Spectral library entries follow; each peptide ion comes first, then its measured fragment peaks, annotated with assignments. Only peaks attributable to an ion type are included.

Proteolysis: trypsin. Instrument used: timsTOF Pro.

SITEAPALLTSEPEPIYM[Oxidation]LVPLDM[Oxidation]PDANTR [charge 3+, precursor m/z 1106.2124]
484.240 2 "b5-H2O" | 502.252 7 "b5" | 652.327 2 "b7-H2O"
670.341 3 "b7" | 673.327 6 "y6" | 747.335 2 "int. PEPIYM[Oxidation]"
765.411 5 "b8-H2O" | 783.423 14 "b8" | 820.362 6 "y7"
868.509 2 "a9" | 878.496 3 "b9-H2O" | 896.509 19 "b9"
935.394 7 "y8" | 997.559 3 "b10" | 998.557 4 "b10 isotope"
1066.586 3 "b11-H2O" | 1145.523 100 "y10" | 1195.623 7 "b12-H2O"
1211.064 3 "y21^2+" | 1213.635 8 "b12" | 1244.589 7 "y11"
1310.686 3 "b13" | 1357.679 2 "y12" | 1439.713 2 "b14"
1649.876 4 "b16" | 1877.933 7 "y16" | 1959.962 7 "b18"
2073.033 8 "b19" | 2104.013 14 "y18" | 2154.113 1 "b20-H2O"
2172.109 12 "b20" | 2233.042 6 "y19" | 2320.075 7 "y20"
2534.210 9 "y22" | 2647.311 2 "y23" | 2815.388 14 "y25"
P(correct): 99%

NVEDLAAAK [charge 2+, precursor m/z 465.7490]
218.151 15 "y2" | 289.187 19 "y3" | 300.156 9 "int. DLA"
340.152 34 "int. EDL-H2O" | 358.159 25 "int. EDL" | 360.226 47 "y4"
371.193 16 "int. DLAA" | 429.195 35 "int. EDLA" | 473.305 28 "y5"
588.334 44 "y6" | 699.366 52 "y7-H2O" | 717.376 100 "y7"
P(correct): 99%

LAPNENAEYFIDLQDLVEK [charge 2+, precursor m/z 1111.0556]
276.153 1 "y2" | 341.145 4 "int. PNE" | 375.221 2 "y3"
444.172 2 "int. ENAE" | 488.308 2 "y4" | 526.226 1 "int. PNENA"
639.308 2 "b6" | 655.265 3 "int. PNENAE" | 693.326 3 "b7-NH3"
710.345 2 "b7" | 731.394 3 "y6" | 839.390 5 "b8"
844.478 4 "y7" | 959.506 6 "y8" | 985.421 3 "b9-NH3"
1002.460 3 "b9" | 1072.588 5 "y9" | 1149.525 2 "b10"
1219.659 4 "y10" | 1262.610 1 "b11" | 1382.735 3 "y11"
2018.959 12 "y17-H2O" | 2036.981 100 "y17" | 2108.024 10 "y18"
2221.098 92 "p"
P(correct): 99%